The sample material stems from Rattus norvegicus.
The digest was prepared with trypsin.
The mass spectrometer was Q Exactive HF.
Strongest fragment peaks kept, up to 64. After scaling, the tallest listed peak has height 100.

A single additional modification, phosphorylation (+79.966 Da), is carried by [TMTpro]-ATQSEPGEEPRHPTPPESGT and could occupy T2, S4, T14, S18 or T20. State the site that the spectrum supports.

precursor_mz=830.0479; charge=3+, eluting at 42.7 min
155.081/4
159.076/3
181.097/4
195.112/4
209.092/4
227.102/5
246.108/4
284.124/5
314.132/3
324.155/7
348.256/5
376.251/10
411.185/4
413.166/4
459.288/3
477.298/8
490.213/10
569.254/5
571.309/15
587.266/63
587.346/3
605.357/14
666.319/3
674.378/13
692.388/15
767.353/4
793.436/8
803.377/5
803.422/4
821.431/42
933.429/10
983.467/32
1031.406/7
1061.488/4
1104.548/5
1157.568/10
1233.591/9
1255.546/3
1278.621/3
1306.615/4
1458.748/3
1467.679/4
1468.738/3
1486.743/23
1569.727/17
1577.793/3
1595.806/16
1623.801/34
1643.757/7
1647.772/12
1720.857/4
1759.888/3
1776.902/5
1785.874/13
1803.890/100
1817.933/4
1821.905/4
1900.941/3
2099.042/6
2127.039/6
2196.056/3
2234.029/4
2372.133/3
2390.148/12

Result: site T14, [TMTpro]-ATQSEPGEEPRHPT[Phospho]PPESGT. Modification at T14 explains y_5 at 490.213 and y_6 at 587.266; modification at S18 does not. Judged by y_5 at 490.213 and y_6 at 587.266, the fit is to T14 and not to T20. b_5 at 821.431, b_11 at 1486.743 and b_12 at 1623.801 will fit T14 but will not fit S4.

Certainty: 99%
Assignments: {"155.081": "int. PG", "159.076": "y_2-H2O", "195.112": "int. PP", "209.092": "int. EP-H2O", "227.102": "int. EP", "246.108": "y_3-H2O", "284.124": "int. EPG", "314.132": "int. SEP", "324.155": "int. PPE", "348.256": "a_1", "376.251": "b_1", "411.185": "int. PPES", "413.166": "int. EPGE", "459.288": "b_2-H2O", "477.298": "b_2", "490.213": "y_5", "569.254": "y_6-H2O", "587.266": "y_6", "587.346": "b_3-H2O", "605.357": "b_3", "666.319": "int. PGEEPR", "674.378": "b_4-H2O", "692.388": "b_4", "767.353": "y_8-H3PO4", "793.436": "a_5", "803.422": "b_5-H2O", "821.431": "b_5", "1104.548": "b_8", "1157.568": "y_11-H3PO4", "1233.591": "b_9", "1255.546": "y_11", "1458.748": "a_11", "1468.738": "b_11-H2O", "1486.743": "b_11", "1569.727": "y_15-H3PO4", "1595.806": "a_12", "1623.801": "b_12", "1720.857": "b_13", "1803.890": "b_14-H3PO4", "1900.941": "b_15-H3PO4", "2127.039": "b_17-H3PO4"}